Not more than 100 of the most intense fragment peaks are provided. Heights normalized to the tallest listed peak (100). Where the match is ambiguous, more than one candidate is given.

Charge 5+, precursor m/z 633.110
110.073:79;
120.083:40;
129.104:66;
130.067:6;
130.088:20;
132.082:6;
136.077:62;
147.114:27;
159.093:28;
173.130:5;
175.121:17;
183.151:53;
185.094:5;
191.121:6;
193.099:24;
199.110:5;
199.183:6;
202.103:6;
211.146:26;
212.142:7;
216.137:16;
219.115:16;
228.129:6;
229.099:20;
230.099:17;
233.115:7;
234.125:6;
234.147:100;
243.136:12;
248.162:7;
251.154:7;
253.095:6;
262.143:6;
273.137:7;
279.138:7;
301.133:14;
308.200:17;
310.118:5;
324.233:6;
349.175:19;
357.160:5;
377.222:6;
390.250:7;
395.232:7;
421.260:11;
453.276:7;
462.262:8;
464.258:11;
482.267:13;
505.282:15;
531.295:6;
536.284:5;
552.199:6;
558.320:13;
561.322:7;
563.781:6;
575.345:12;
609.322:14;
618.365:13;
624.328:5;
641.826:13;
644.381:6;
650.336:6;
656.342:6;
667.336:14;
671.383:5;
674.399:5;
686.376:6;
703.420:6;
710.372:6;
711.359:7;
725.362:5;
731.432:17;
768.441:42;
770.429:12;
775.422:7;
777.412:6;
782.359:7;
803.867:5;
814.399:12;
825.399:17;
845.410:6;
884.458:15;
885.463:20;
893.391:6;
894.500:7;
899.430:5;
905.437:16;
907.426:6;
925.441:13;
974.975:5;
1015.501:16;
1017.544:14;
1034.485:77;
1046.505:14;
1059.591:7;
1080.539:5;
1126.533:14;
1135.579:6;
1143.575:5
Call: C[Carbamidomethyl]KPPLSSPILELHSEDTLQMDGHILDSK via the M+1 peak (prob. 90%)
Monoisotopic mass: 3159.5580 Da; Source protein: Leucine carboxyl methyltransferase 1 (LCMT1, Q9UIC8); Species: Homo sapiens; Neutral mass: 3160.514 Da (M+1 peak); Order taken from the database: C1-Q19, D21-H23
Annotation:
mz,ion
234.147,y2
110.073,imm(H)
129.104,y1-H2O
147.114,y1
130.088,y1-NH3
885.463,y8 13C
349.175,y3
308.200,PPL internal
1015.501,y9
216.137,y2-H2O
884.458,y8
1126.533,y10-NH3
482.267,PPLSS internal
558.320,y5-NH3
575.345,y5
421.260,GHIL internal
462.262,y4
453.276,PILE internal
395.232,PPLS internal
703.420,PILELH internal
324.233,PIL internal
310.118,DGH internal

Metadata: The origin of the sample is Homo sapiens. Peptides were generated by digestion with trypsin. MS2 fragmentation method: HCD.